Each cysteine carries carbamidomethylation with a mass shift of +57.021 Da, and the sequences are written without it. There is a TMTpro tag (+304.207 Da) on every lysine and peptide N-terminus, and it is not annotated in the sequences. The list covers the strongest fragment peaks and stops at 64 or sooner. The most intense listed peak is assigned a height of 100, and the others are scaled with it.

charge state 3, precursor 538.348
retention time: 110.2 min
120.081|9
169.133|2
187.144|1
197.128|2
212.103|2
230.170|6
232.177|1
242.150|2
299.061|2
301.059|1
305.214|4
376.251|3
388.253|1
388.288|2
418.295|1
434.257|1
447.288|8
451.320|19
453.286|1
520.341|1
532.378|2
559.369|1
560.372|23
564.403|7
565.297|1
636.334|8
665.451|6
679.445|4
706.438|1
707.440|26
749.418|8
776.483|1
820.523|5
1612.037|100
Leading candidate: AALFLQTLK [99%]
PTMs: only the fixed ones
Chemical formula: C64[13C]14H131N13[15N]4O18
Calculated mass: 1612.0209 Da
Backbone bonds with an ion: 8 of 8
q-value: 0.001
Protein match: Splicing factor, suppressor of white-apricot homolog (Sfswap, Q3USH5)
Residues: 684-692
Protein's organism: Mus musculus
Neutral mass: 1612.022 Da
Stretches of unproven order: none
Annotated peaks: 451.320 -> y1; 564.403 -> y2; 665.451 -> y3; 376.251 -> b1; 447.288 -> b2; 560.372 -> b3; 707.440 -> b4; 820.523 -> b5; 776.483 -> y4-NH3; 388.253 -> y4-H2O^2; 532.378 -> a3; 679.445 -> a4; 242.150 -> internal-LQ; 120.081 -> Imm-F; 305.214 -> cleaved tag

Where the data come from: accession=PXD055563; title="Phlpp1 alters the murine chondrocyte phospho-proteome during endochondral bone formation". The sample was sourced from Mus musculus. The sample: material: chondrocytes; extract: total protein (unenriched); fraction: 04. For digestion, trypsin was used. Spectrometer: Orbitrap Fusion Lumos.